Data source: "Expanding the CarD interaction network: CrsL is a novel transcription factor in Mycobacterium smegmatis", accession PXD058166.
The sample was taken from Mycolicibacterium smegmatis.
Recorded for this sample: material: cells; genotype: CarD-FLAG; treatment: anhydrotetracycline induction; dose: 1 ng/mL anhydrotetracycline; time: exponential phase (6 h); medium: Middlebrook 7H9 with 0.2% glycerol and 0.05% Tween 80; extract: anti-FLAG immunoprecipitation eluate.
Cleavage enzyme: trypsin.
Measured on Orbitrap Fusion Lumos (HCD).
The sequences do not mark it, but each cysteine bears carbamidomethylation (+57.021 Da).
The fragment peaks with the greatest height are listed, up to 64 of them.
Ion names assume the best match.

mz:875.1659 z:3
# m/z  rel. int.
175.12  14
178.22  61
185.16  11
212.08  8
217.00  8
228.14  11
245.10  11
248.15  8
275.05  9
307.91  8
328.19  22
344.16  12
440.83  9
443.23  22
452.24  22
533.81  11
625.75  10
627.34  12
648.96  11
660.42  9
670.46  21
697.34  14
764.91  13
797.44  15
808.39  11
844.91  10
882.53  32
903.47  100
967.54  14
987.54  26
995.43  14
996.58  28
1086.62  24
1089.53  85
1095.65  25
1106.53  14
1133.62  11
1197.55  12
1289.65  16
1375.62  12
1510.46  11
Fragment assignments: y1 +R (175.12), y6 (670.46), y8 +PD (882.53), y9 +N (996.58), y10 +V (1095.65), b9 (987.54), b10 +V (1086.62), b15++ (764.91), internal TGGQ (344.16)
Candidates:
1. KAFLDDLAIVTGGQVVNPDVGLLLR	90%
Modifications: none
Formula: C119H199N31O35
Mass error: +0.5 ppm
Share of listed intensity explained: 24%
Bonds covered: 7 of 24
Protein match: Chaperonin GroEL 1 (groEL1, A0QSS4)
Protein positions: 284-308
Protein's organism: Mycolicibacterium smegmatis
Further peaks fit a co-eluting peptide: LVDIGEAVGIVAAQSIGEPGTQLTMR/3 at m/z 875.80, with b3 (328.19), b8 (797.44), y8 (903.47), b10 (967.54), y10 (1089.53), y12 (1289.65)